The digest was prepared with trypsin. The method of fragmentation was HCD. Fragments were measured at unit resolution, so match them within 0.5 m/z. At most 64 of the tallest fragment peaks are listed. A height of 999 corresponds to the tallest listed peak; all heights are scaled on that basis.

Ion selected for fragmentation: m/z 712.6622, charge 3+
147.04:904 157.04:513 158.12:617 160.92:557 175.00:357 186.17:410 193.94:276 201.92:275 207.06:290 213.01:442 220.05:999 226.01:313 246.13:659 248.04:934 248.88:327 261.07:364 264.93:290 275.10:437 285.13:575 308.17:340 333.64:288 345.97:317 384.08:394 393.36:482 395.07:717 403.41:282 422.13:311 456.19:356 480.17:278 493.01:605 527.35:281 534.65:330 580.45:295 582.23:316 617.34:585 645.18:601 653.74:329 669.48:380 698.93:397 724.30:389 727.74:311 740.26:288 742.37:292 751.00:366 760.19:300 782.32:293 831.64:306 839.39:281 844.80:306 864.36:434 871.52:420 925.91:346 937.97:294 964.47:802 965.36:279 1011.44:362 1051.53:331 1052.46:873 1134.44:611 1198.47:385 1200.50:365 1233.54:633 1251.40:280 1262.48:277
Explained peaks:
y1 +K 147.04
y2 +V 246.13
y5 +LYF 669.48
y8 +HGT 964.47
y9 +S 1051.53
y10 +M[Oxidation] 1198.47
y12^2 +VV 698.93
y15^2 +C[Carbamidomethyl]NA 871.52
b2 +C[Carbamidomethyl]S 248.04
b3 +F 395.07
b6 +C[Carbamidomethyl]NA 740.26
b7 +V 839.39
a2 220.05
y8 isotope 965.36
Suggested sequence: C[Carbamidomethyl]SFC[Carbamidomethyl]NAVVM[Oxidation]SHGTLYFVK [0.99]
Mass error: +0.4 ppm; Matched intensity: 29%; Measured neutral mass: 2134.965 Da; Stretches of unproven order: C1-S2, C4-A6, H11-T13, L14-F16